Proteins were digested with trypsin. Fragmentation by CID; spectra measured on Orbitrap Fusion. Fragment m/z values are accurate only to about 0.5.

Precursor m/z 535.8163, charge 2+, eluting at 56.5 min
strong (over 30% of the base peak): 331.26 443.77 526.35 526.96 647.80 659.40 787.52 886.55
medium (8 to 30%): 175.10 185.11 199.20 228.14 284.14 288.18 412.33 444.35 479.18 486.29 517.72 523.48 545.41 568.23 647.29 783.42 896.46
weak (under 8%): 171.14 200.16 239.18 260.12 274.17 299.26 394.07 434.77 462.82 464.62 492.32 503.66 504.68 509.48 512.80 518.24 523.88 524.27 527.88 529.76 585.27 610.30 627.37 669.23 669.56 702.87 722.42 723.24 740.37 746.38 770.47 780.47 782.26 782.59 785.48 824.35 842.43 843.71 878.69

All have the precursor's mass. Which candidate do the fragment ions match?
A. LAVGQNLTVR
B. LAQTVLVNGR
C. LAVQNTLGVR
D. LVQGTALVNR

Best fit: C
The b and y ions that match come to 10 for A, 6 for B, 18 for C and 4 for D.

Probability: 99%
Peaks accounted for: y1 at 175.10, b2 at 185.11, y2 at 274.17, b3 at 284.14, y3 at 331.26, b4 at 412.33, y8^2 at 443.77, y4 at 444.35, y9^2 at 479.18, b5 at 526.35, parent-18^2 at 526.96, y5 at 545.41, b6-17 at 610.30, b6 at 627.37, y6 at 659.40, b7-18 at 722.42, b7 at 740.37, y7-17 at 770.47, b8-17 at 780.47, y7 at 787.52, y8 at 886.55, b9 at 896.46